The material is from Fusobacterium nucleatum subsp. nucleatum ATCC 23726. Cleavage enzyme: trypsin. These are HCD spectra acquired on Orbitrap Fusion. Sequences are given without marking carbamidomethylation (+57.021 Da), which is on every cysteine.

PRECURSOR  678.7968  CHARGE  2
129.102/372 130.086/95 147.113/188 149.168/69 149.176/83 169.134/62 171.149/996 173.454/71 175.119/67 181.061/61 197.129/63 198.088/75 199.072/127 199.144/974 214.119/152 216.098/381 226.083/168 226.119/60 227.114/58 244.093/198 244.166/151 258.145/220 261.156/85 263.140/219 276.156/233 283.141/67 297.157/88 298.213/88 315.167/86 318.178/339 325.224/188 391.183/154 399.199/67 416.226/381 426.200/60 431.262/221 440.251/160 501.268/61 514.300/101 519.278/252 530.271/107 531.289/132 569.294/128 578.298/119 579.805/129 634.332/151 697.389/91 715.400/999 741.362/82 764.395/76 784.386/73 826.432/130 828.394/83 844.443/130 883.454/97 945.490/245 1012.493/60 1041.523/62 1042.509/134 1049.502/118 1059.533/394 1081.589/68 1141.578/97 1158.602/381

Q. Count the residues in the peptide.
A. Residues: 12.

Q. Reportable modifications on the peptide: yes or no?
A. Yes, namely oxidation on M8.

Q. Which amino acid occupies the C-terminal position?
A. K = lysine.

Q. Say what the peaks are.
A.
ion	m/z
y1 +K	147.113
y2 +N	261.156
y3 +G	318.178
y4 +I	431.262
y5 +M[Oxidation]	578.298
y6 +Y	741.362
y7 +S	828.394
b2 +NE	244.093
y1-H2O	129.102
y1-NH3	130.086
y5-CH4SO	514.300
y7-CH4SO	764.395
y10-CH4SO	1049.502
b2-H2O	226.083
a2	216.098

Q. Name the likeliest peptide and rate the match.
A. NEGNNSYM[Oxidation]IGNK (confidence 99%)
Probably co-isolated: VVVNTEPVKDEK [z=2] - b2 199.144, y2 276.156, b3 298.213, y3 391.183, y4 519.278, y6 715.400, y7 844.443, y8 945.490, y9 1059.533, b10 1081.589, y10 1158.602